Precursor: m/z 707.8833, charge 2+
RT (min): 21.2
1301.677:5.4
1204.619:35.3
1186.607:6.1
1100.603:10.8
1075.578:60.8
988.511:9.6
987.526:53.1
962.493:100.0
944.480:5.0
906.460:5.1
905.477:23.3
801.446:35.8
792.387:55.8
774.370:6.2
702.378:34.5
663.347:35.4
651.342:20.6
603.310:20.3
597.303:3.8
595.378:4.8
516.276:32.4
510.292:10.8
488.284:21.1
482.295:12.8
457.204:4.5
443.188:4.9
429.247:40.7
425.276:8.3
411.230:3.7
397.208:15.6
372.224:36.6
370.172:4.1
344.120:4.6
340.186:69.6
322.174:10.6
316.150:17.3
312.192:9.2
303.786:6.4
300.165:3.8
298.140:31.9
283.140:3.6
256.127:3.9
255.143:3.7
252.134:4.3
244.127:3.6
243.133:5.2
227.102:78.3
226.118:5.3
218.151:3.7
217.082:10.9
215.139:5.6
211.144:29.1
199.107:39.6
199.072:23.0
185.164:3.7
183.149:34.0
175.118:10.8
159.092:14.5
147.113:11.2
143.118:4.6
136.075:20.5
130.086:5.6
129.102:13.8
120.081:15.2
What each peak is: y1 (147.113), y2 (218.151), y4 (372.224), y5 (429.247), y6 (516.276), y7 (663.347), y8 (792.387), y9 (905.477), y10 (962.493), y11 (1075.578), y12 (1204.619), y13 (1301.677), y13++ (651.342), b2 (211.144), b3 (340.186), b5 (510.292), y1-H2O (129.102), y1-NH3 (130.086), y8-H2O (774.370), y10-H2O (944.480), y12-H2O (1186.607), b3-H2O (322.174), a2 (183.149), a3 (312.192), a5 (482.295), PQ[+0.9840]-CO internal (199.107), Q[+0.9840]L-CO internal (215.139), PGA internal (226.118), PQ[+0.9840] internal (227.102), Q[+0.9840]L internal (243.133), GPGA internal (283.140), PQ[+0.9840]LG internal (397.208), F immonium (120.081)
Proposed peptide: LPQ[+0.9840]LGIEFSGPGAK (high, 99%)
PTMs: deamidation on Q3
Elemental formula: C65H103N15O20
Calculated monoisotopic mass: 1413.7504 Da
Error: +1.2 ppm
Bonds covered: 12 of 13
Observed mass: 1413.752 Da

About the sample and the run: Organism: Escherichia coli. The sample: strain: JW0336 (Keio collection, lacI deletion); material: affinity-purified Pdu microcompartments; treatment: L-arabinose induction; dose: 0.4% L-arabinose; time: 1 h induction; medium: M9 minimal medium with 0.2% glucose; extract: SDS-PAGE gel band tryptic digest; method: nanoLC C18, solariX XR FT-ICR, HCD MS/MS. For digestion, trypsin was used. Fragmentation was done with HCD.